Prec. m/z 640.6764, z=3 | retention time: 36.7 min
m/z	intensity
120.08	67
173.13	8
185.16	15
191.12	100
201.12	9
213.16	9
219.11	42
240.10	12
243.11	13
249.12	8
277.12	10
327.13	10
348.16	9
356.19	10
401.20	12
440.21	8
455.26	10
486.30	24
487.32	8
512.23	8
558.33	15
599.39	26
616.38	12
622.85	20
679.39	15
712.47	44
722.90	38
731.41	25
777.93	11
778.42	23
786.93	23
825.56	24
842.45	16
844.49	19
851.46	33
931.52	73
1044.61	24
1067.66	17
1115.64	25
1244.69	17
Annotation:
616.38	y5
731.41	y6
844.49	y7
931.52	y8
1044.61	y9
1115.64	y10
558.33	y10++
1244.69	y11
622.85	y11++
679.39	y12++
722.90	y13++
786.93	y14++
851.46	y15++
219.11	b2
348.16	b3
201.12	y2-NH3
777.93	y14-H2O++
778.42	y14-NH3++
842.45	y15-H2O++
191.12	a2
249.12	int. FE-CO
277.12	int. FE
401.20	int. SLEA
120.08	immonium F
Assignment: AFEQSLEAISLDELRAK (firm)
Chemical formula: C84H138N22O29; Calculated monoisotopic mass: 1919.0000 Da; Error: +3.8 ppm; Intensity explained: 72%; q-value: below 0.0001; Source protein: Protein translocase subunit SecA (secA, F0RFD6); Organism: Cellulophaga lytica; Residues the ladder does not order: A1-F2, E13-K17

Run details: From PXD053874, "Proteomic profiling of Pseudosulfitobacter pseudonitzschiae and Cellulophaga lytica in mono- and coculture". Species in the dataset: Cellulophaga lytica and Pseudosulfitobacter pseudonitzschiae. Sample details: material: cells from agar colonies; medium: RMAR agar (1.2% agar). The peptides result from digestion with trypsin. Peptides were fragmented with HCD and the spectra were recorded on Orbitrap Exploris 480.